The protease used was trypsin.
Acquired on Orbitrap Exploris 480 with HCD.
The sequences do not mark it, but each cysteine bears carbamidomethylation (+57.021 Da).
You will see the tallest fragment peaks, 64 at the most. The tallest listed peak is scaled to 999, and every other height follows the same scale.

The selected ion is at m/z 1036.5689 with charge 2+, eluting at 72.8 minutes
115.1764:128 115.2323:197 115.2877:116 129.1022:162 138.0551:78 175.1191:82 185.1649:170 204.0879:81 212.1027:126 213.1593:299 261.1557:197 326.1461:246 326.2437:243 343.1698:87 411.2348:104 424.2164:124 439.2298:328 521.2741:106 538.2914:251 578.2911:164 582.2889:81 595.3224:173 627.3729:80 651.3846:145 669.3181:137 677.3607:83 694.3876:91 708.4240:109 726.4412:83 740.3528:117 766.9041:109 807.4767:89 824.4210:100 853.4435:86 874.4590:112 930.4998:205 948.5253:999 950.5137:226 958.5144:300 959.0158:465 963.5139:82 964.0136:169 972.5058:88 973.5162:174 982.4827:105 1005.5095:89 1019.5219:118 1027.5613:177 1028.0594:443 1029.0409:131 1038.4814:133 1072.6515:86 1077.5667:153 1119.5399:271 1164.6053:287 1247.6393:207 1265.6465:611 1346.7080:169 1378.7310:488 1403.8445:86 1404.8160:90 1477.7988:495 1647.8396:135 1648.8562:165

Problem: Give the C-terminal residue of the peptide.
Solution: Lysine, K.

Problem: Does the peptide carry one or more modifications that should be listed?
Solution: No, nothing to report.

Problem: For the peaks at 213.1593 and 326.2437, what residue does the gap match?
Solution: Measured gap 113.0844 versus residue mass 113.0841: a match to leucine or isoleucine (L/I).

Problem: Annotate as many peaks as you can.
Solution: 261.1557 y2 | 424.2164 y3 | 582.2889 y5 | 669.3181 y6 | 740.3528 y7 | 853.4435 y8 | 982.4827 y9 | 1119.5399 y10 | 1247.6393 y11 | 1346.7080 y12 | 766.9041 y14++ | 1647.8396 y15 | 824.4210 y15++ | 930.4998 y17++ | 213.1593 b2 | 326.2437 b3 | 627.3729 b6 | 726.4412 b7 | 1403.8445 b13 | 963.5139 b18++ | 129.1022 y1-H2O | 708.4240 b7-H2O | 1072.6515 b10-H2O | 185.1649 a2 | 1027.5613 precursor-H2O++ | 1028.0594 precursor-NH3++ | 964.0136 b18++ iso1 | 1648.8562 y15 iso1

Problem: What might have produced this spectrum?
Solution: LVLVDSVVKHELASSAYNK
Assignment confidence: 99%

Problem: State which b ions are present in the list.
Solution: b2, b3, b6, b7, b13 and b18.

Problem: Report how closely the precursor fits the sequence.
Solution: -3.9 ppm, based on a calculated m/z of 1036.5730.

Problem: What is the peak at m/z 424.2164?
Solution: m/z 424.2164 corresponds to y3, i.e. the last 3 residues (YNK), charge 1+.